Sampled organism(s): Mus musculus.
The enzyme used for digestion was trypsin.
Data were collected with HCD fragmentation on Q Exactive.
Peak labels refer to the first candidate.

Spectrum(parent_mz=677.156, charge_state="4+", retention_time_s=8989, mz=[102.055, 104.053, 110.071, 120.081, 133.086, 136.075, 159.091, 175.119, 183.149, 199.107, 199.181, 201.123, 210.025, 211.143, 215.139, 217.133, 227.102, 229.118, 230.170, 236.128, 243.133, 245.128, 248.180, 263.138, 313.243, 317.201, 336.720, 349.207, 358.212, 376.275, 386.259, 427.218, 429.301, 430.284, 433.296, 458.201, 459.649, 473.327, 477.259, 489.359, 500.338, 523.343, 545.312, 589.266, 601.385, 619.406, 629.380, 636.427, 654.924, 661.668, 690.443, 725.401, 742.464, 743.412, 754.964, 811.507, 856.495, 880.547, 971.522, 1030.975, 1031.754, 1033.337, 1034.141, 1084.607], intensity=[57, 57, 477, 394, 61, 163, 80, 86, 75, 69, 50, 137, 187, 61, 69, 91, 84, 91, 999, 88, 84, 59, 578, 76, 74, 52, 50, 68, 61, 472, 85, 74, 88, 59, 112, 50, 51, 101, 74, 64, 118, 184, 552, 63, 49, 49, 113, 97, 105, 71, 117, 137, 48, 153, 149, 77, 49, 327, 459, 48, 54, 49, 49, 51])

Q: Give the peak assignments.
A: y1 +K(tmt) at 376.275 | y2 +F at 523.343 | y3 +L at 636.427 | y5 +PF at 880.547 | y6²⁺ +K(tmt) at 619.406 | y7²⁺ +A at 654.924 | y8²⁺ +A at 690.443 | y9²⁺ +E at 754.964 | y10²⁺ +L at 811.507 | b1 +(tmt)-S at 317.201 | b2 +L at 430.284 | b3 +D at 545.312 | b5 +PT at 743.412 | b6 +L at 856.495 | b7 +D at 971.522 | b8 +I at 1084.607 | b5-H2O at 725.401 | int PFL at 358.212 | int LDPT at 427.218 | int AAK(tmt) at 500.338 | int EAAK(tmt) at 629.380 | imm E at 102.055 | imm F at 120.081 | cleaved tag at 230.170

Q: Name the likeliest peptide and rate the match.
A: {"(tmt)-SLDPTLDILEAAK(tmt)PFLFK(tmt)": "99%"}

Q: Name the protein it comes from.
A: Uncharacterized aarF domain-containing protein kinase 2 (Adck2, Q6NSR3), residues 594 to 611 (shared; other genes: 1).

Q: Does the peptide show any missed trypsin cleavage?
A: No, none.